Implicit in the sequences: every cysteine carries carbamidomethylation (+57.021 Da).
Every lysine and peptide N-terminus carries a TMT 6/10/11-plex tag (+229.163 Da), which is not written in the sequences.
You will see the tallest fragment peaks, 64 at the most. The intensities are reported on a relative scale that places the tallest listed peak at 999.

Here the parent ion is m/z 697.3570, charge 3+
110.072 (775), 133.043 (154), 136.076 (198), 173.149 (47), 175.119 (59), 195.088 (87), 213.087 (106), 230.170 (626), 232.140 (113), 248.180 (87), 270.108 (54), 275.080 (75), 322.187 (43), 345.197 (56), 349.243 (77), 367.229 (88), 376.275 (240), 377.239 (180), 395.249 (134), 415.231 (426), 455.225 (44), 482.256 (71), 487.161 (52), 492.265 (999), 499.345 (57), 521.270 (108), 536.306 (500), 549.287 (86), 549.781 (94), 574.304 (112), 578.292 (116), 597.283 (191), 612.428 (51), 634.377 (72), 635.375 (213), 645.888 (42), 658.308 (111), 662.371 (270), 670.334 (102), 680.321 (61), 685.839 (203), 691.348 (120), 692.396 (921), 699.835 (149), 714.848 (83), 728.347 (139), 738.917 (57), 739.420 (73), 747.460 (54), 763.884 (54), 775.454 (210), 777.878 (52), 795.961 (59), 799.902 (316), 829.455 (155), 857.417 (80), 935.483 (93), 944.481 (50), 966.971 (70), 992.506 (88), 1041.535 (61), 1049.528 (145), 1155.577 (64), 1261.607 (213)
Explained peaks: y1 376.275, y2 536.306, y3 635.375, y4 692.396, y5 829.455, y5++ 415.231, y6 944.481, y7 1041.535, y7++ 521.270, y8++ 549.781, y9 1155.577, y9++ 578.292, y10++ 658.308, y11++ 714.848, y13++ 799.902, y14++ 857.417, b1 377.239, b2 492.265, b3 549.287, b4 662.371, b5 775.454, b6 935.483, b7 992.506, b8 1049.528, b10 1261.607, b11++ 699.835, b12++ 728.347, b13++ 777.878, a1 349.243, a4 634.377, a5 747.460, parent-H2O+++ 691.348, internal-HG 195.088, internal-PD 213.087, internal-GPD 270.108, internal-CGG 275.080, imm H 110.072, imm C(cam) 133.043, intact tag 230.170
Interpretation: FN(deam)GLLCGGPDHGVCK
Certainty: 0.99
Lower-ranked matches: none found
PTMs: deamidation on N2; Monoisotopic mass: 2089.0491 Da; Mass error: +0.1 ppm; Explained intensity: 80%; Cleavages seen: 14 of 14; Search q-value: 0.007; Protein match: Integrin beta (A0A0G3BIA0); Position in protein: 581-595; Neutral mass: 2089.049 Da; Order not fixed by the main ion series: none

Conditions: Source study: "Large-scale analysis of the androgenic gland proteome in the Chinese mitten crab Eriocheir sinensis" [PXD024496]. Organism: Eriocheir sinensis. Experimental condition: material: androgenic gland. For digestion, trypsin was used. The instrument was Q Exactive HF, and the fragmentation method was HCD.